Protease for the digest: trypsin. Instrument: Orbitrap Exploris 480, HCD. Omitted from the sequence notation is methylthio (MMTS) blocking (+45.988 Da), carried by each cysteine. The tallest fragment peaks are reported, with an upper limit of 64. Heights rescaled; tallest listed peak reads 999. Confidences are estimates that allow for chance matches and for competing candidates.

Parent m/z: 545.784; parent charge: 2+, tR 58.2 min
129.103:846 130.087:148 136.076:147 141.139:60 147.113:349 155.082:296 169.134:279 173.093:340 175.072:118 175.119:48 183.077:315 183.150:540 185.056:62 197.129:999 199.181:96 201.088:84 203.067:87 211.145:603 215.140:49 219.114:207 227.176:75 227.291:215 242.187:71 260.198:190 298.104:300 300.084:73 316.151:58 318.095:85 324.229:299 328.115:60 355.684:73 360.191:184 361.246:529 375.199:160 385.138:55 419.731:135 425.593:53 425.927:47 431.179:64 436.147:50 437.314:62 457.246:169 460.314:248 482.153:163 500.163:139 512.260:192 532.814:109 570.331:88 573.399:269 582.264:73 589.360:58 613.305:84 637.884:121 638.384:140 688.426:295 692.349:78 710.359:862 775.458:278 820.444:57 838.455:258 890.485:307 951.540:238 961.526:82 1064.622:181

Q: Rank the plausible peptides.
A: EADSDLVTLK
Probability correct: 0.99

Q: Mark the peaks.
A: 129.103: y1-H2O, 361.246: y3, 147.113: y1, 173.093: a2, 183.077: b2-H2O, 890.485: y8, 298.104: b3-H2O, 688.426: y6, 775.458: y7, 573.399: y5, 460.314: y4, 260.198: y2, 130.087: y1-NH3, 500.163: b5-H2O, 318.095: int(DSD), 201.088: b2, 961.526: y9, 300.084: int(DSD-H2O), 242.187: y2-H2O, 431.179: int(DSDL), 316.151: int(SDL), 385.138: b4-H2O

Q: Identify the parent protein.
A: Translocase of chloroplast 120, chloroplastic (TOC120, Q9LUS2), residues 112 to 121 (shared; other genes: 3).

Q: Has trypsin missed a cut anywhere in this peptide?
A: The peptide contains none.